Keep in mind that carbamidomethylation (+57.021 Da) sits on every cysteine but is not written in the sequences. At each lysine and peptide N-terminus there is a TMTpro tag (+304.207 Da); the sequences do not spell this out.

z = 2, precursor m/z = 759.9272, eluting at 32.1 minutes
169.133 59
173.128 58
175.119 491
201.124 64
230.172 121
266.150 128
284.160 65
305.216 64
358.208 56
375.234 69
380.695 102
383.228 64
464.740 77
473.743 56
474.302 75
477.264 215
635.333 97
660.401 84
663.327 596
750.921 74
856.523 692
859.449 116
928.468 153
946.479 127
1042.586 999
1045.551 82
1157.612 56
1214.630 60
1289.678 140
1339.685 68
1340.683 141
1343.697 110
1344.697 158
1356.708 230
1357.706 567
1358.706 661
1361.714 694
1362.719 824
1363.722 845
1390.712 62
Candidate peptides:
  GDGEPVSVVTVR: high
Modified residues: only the fixed ones; Chemical formula: C59[13C]7H112N16[15N]2O22; Monoisotopic mass: 1517.8374 Da; Matched intensity: 47%; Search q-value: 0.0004; Protein's organism: Homo sapiens
Assigned peaks:
169.133 59 none
173.128 58 internal VT-CO
175.119 491 y1
201.124 64 internal VT
230.172 121 none
266.150 128 internal PVS-H2O
284.160 65 internal PVS
305.216 64 cleaved tag
358.208 56 y3-NH3
375.234 69 y3
380.695 102 none
383.228 64 internal PVSV
464.740 77 none
473.743 56 none
474.302 75 y4
477.264 215 b2
635.333 97 a4
660.401 84 y6
663.327 596 b4
750.921 74 prec-H2O²⁺
856.523 692 y8
859.449 116 b6
928.468 153 b7-H2O
946.479 127 b7
1042.586 999 y10
1045.551 82 b8
1157.612 56 y11
1214.630 60 none
1289.678 140 none
1339.685 68 none
1340.683 141 none
1343.697 110 none
1344.697 158 none
1356.708 230 none
1357.706 567 none
1358.706 661 none
1361.714 694 none
1362.719 824 none
1363.722 845 none
1390.712 62 none

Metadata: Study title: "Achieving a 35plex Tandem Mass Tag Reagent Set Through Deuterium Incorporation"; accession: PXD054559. Sample source (organism): Homo sapiens. The protease used was trypsin. Which fragmentation method? HCD.